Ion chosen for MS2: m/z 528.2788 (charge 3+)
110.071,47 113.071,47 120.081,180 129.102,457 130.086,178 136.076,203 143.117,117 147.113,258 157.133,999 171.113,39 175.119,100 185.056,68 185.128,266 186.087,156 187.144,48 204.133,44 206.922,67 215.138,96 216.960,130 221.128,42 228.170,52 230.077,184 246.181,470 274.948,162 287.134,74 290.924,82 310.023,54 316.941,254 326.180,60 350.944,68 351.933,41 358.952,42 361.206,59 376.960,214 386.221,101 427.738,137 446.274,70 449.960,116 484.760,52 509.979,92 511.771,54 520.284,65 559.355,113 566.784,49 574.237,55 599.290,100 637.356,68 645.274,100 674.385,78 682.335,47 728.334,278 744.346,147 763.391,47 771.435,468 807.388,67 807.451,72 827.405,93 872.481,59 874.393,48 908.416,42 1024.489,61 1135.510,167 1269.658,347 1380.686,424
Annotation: {"110.071": "imm(H)", "129.102": "y1-H2O", "130.086": "y1-NH3", "136.076": "imm(Y)", "147.113": "y1", "157.133": "a2", "185.128": "b2", "228.170": "y2-H2O", "246.181": "y2", "361.206": "y3", "637.356": "y5", "1269.658": "y11", "1380.686": "y12-H2O"}
Proposed peptide: AIEPNNHAVYLDVK - 99%
Monoisotopic mass: 1581.8151 Da | Precursor error: -0.3 ppm | Bonds covered: 6 of 13 | Source protein: Large ribosomal subunit protein uL4 (rplD, A5FMY0) | Location: 25-38 | Taxon: Flavobacterium johnsoniae | Measured neutral mass: 1581.815 Da | Order taken from the database: A1-I2, P4-V9, Y10-L11

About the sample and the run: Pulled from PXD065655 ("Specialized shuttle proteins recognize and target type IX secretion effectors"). The sample comes from Flavobacterium johnsoniae. Recorded for this sample: strain: CJ1827 (streptomycin-resistant derivative of ATCC 17061); material: cell lysate; medium: Casitone Yeast Extract (CYE); extract: anti-GFP co-immunoprecipitation after DSSO cross-linking. The peptides come from proteins digested with trypsin. The instrument was Q Exactive Plus. Charge deconvolution was applied to those fragments whose charge was readable.